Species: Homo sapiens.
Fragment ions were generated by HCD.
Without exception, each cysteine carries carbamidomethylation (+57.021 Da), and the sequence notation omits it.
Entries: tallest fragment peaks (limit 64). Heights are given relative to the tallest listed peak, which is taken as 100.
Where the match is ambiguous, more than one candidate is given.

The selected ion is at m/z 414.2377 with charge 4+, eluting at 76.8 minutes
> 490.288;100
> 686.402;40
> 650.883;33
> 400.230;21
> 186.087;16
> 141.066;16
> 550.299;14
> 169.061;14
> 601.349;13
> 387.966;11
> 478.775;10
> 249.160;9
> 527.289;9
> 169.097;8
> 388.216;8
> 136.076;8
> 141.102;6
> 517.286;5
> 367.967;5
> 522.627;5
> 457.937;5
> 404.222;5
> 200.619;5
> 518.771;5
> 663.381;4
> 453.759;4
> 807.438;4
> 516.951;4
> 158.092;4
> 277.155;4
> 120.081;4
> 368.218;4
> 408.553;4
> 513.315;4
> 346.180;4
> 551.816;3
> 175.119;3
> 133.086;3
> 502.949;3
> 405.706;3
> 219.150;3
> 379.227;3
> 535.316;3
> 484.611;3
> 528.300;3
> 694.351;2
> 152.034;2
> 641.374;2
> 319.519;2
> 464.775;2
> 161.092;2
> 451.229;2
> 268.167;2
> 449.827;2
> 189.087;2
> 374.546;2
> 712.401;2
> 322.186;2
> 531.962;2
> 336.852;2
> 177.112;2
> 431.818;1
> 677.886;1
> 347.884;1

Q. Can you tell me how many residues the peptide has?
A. The peptide has 15 residues.

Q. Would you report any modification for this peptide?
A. None.

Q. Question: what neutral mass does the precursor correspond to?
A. 1652.922 Da, the result of (m/z minus 1.00728) times 4.

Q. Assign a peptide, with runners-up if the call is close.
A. ANPAVVRPHAQIPQR [almost certain]

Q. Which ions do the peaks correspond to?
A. 141.102 int PA-CO, 158.092 a2, 169.061 b2-NH3, 169.097 int PA, 175.119 y1, 186.087 b2, 200.619 y3 2+, 268.167 int PAV, 367.967 y13 4+, 368.218 y13 4+ iso1, 400.230 y3, 457.937 y12 3+, 490.288 y13 3+, 513.315 y4, 528.300 y14 3+, 551.816 y9 2+, 601.349 y10 2+, 641.374 y5, 650.883 y11 2+, 677.886 y12-NH3 2+, 686.402 y12 2+